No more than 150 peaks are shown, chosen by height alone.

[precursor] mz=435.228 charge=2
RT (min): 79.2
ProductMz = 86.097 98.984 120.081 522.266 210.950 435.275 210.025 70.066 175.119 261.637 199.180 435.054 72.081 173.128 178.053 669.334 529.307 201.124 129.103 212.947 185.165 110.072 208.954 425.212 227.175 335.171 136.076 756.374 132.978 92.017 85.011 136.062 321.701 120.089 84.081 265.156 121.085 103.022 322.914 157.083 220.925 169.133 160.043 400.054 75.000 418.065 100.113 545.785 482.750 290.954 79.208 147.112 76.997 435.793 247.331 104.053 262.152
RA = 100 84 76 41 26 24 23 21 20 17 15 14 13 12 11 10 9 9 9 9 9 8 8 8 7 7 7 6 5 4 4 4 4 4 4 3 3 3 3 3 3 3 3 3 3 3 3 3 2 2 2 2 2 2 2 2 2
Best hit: LSFPYSR
Confidence in the match: 0.99
PTMs: none
Theoretical neutral mass: 868.4443 Da
Explained intensity: 49%
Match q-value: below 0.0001
Protein's organism: Pseudomonas aeruginosa
Stretches of unproven order: none
Labelled peaks: y1 +R 175.119; y2 +S 262.152; y3 +Y 425.212; y4 +P 522.266; y4²⁺ 261.637; y5 +F 669.334; y5²⁺ 335.171; y6 +S 756.374; b2 +LS 201.124; a2 173.128; P immonium 70.066; L/I immonium 86.097; F immonium 120.081; Y immonium 136.076; F immonium 13C 121.085

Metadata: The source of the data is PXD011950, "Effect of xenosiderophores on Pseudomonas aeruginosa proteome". Sample: Pseudomonas aeruginosa PAO1. Recorded for this sample: strain: PAO1; material: cell lysate; medium: iron-starvation medium. The protease here was trypsin. Mass spectrometer: Q Exactive.